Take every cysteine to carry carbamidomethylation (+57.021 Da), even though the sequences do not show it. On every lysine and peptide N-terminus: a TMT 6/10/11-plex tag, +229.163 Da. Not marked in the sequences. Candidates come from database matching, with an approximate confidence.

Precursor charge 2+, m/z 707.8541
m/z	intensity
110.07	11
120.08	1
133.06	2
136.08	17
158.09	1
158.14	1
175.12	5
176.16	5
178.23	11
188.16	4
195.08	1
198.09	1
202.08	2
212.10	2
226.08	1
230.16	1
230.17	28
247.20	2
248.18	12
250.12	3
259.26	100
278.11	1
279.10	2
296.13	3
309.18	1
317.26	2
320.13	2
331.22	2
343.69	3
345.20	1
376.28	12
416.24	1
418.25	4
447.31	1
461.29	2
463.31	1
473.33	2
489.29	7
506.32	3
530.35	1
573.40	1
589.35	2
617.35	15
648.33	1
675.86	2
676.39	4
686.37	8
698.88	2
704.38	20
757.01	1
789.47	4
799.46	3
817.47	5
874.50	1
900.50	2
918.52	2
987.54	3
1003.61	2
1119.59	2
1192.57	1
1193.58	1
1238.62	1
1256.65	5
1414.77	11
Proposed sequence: TSAQSLTSNYN (confidence 99%)
Modified residues: only the fixed ones
Elemental formula: C56[13C]4H96N15[15N]O23
Share of listed intensity explained: 38%
Bonds covered: 9 of 10
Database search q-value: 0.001
Protein: L-cystine-binding protein TcyA (tcyA, P42199)
Location: 154-164
Species: Bacillus subtilis
Observed mass: 1413.694 Da
Peptide ends: one end was not made by the enzyme
Residues whose order the peaks leave open: S8-N9
Peaks accounted for:
110.07	11	?
120.08	1	?
133.06	2	y1
136.08	17	imm Y
158.09	1	?
158.14	1	?
175.12	5	?
176.16	5	?
178.23	11	?
188.16	4	?
195.08	1	?
198.09	1	?
202.08	2	?
212.10	2	?
226.08	1	?
230.16	1	?
230.17	28	whole tag
247.20	2	?
248.18	12	?
250.12	3	?
259.26	100	?
278.11	1	y2-H2O
279.10	2	y2-NH3
296.13	3	y2
309.18	1	?
317.26	2	?
320.13	2	?
331.22	2	b1
343.69	3	?
345.20	1	?
376.28	12	?
416.24	1	?
418.25	4	b2
447.31	1	?
461.29	2	a3
463.31	1	?
473.33	2	?
489.29	7	b3
506.32	3	?
530.35	1	?
573.40	1	?
589.35	2	a4
617.35	15	b4
648.33	1	?
675.86	2	?
676.39	4	a5
686.37	8	b5-H2O
698.88	2	?
704.38	20	b5
757.01	1	?
789.47	4	a6
799.46	3	b6-H2O
817.47	5	b6
874.50	1	?
900.50	2	b7-H2O
918.52	2	b7
987.54	3	b8-H2O
1003.61	2	?
1119.59	2	b9
1192.57	1	?
1193.58	1	?
1238.62	1	?
1256.65	5	?
1414.77	11	?

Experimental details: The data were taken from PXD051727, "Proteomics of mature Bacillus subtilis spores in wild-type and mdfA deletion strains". Species of origin: Bacillus subtilis PY79. Conditions of this sample: strain: PY79; material: mature spores; extract: high pH reversed-phase peptide fraction; fraction: 2. The proteins underwent trypsin digestion. Spectra were acquired on Orbitrap Fusion.